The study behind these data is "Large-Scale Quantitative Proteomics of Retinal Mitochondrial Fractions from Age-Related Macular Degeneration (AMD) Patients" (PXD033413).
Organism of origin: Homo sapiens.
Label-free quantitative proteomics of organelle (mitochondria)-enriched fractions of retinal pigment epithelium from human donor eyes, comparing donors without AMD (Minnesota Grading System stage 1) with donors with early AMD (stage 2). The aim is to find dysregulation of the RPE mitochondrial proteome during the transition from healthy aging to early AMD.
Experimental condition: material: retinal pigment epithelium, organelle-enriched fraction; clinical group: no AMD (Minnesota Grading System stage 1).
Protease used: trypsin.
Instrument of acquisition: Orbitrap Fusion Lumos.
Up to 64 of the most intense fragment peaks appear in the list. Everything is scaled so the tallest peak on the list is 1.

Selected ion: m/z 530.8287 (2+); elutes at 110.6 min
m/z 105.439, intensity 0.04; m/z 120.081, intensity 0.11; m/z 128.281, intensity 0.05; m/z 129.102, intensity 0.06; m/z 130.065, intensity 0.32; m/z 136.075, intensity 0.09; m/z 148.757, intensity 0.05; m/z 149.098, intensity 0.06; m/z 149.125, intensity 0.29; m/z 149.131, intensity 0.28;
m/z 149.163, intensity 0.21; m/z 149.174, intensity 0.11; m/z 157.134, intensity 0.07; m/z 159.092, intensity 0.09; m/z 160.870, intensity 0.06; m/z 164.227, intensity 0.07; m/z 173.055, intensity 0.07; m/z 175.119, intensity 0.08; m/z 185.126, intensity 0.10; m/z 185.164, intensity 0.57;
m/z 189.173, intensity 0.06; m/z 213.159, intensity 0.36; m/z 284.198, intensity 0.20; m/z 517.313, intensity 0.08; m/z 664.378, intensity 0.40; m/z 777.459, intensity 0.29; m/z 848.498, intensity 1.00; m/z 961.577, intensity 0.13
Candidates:
1. VLALFQLTR: 99%
Chemical formula: C50H85N13O12
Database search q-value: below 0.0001
Neutral mass: 1059.643 Da
Stretches of unproven order: Q6-T8
Identified fragments:
imm(F)	120.081
int(LA-CO)	157.134
y1	175.119
int(LA)	185.126
a2	185.164
b2	213.159
b3	284.198
y4	517.313
y5	664.378
y6	777.459
y7	848.498
y8	961.577